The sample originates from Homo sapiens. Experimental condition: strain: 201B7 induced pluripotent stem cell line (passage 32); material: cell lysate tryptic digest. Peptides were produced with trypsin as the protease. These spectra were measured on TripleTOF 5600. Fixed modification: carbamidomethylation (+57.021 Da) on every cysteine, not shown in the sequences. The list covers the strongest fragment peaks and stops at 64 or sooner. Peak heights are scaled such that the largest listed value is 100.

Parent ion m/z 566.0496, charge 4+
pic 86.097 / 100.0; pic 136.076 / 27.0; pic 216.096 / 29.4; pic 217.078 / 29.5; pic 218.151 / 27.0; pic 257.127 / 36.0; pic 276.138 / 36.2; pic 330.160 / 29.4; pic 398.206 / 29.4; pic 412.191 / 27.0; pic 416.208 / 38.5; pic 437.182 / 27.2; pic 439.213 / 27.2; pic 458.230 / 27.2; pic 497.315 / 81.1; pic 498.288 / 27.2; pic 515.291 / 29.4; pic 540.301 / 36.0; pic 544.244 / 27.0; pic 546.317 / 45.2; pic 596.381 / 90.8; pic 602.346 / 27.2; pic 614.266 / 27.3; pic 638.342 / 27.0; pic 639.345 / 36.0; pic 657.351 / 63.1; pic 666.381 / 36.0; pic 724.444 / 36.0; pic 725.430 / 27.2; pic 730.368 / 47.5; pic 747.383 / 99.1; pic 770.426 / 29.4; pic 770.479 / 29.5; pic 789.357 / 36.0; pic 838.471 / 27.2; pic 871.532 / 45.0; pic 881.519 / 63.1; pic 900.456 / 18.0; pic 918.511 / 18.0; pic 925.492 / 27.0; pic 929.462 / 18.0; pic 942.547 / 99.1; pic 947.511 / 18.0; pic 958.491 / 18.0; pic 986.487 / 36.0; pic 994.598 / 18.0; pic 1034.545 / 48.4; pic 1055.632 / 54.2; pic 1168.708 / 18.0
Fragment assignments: 218.151 is y2 +AK | 546.317 is y5 +LSQ | 747.383 is y7 +SN | 947.511 is y9 +SI | 1034.545 is y10 +S | 638.342 is y12^2 +LQ | 257.127 is b2 +QQ | 657.351 is b6 | 770.426 is b7 +I | 416.208 is y4-NH3 | 730.368 is y7-NH3 | 639.345 is b6-H2O | 86.097 is imm(L/I)
Possible sequences:
1. QQLSSLITDLQSSISNLSQAK (0.90)
Formula: C95H165N27O36
Calculated mass: 2260.1911 Da
Mass error: -9.6 ppm
Intensity explained: 33%
Backbone bonds with an ion: 9 of 20
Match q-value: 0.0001
Source protein: Nuclear mitotic apparatus protein 1 (NUMA1, Q14980)
Measured neutral mass: 2260.169 Da